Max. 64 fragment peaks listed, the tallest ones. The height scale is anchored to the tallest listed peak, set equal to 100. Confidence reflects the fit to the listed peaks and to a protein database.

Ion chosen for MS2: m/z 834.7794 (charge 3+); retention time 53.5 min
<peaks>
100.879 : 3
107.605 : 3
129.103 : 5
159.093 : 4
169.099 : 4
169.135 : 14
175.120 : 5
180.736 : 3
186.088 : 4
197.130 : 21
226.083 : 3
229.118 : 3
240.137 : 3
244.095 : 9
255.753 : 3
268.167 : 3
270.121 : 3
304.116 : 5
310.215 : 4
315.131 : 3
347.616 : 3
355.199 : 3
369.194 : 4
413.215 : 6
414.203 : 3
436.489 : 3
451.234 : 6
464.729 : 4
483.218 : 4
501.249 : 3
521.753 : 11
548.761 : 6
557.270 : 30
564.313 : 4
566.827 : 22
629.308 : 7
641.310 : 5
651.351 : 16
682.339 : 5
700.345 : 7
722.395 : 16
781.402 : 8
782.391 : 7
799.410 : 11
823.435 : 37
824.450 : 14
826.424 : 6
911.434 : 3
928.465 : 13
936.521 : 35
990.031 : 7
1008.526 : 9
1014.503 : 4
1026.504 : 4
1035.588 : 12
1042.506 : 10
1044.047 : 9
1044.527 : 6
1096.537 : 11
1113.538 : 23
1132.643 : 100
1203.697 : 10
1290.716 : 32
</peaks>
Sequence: WTVNQAVENAVSAPVITASLFER
Certainty: 0.99
Competing matches: none found
Monoisotopic mass: 2501.2914 Da
Precursor mass error: +10.0 ppm
Bond coverage: 17 of 22
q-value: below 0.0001
Protein: 6-phosphogluconate dehydrogenase (Decarboxylating) (gnd, A0A4P6HNX9)
Residues the ladder does not order: W1-N4, S12-A13, F21-E22
Assigned peaks: 159.093 [imm W], 169.099 [internal AP], 169.135 [internal PV-CO], 175.120 [y1], 186.088 [internal NA], 197.130 [internal PV], 226.083 [internal EN-H2O], 229.118 [internal VE], 244.095 [internal EN], 268.167 [internal APV], 310.215 [internal PVI], 315.131 [internal ENA], 355.199 [internal VSAP], 369.194 [b3-H2O], 413.215 [internal VNQA], 414.203 [internal AVEN], 451.234 [y3], 501.249 [b4], 564.313 [y4], 566.827 [y10^2], 629.308 [b5], 651.351 [y5], 682.339 [b6-H2O], 700.345 [b6], 722.395 [y6], 781.402 [b7-H2O], 782.391 [b7-NH3], 799.410 [b7], 823.435 [y7], 911.434 [b8-NH3], 928.465 [b8], 936.521 [y8], 1014.503 [a9], 1035.588 [y9], 1042.506 [b9], 1113.538 [b10], 1132.643 [y10], 1290.716 [y12]

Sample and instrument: Sample conditions: material: cells; genotype: wild type; treatment: electron donor: methanol; dose: 20 mM; medium: sulfate basal medium with cobalt and vitamin B12; time: mid-exponential phase. The protease used was trypsin. Run on Orbitrap Exploris 480, fragmented with HCD.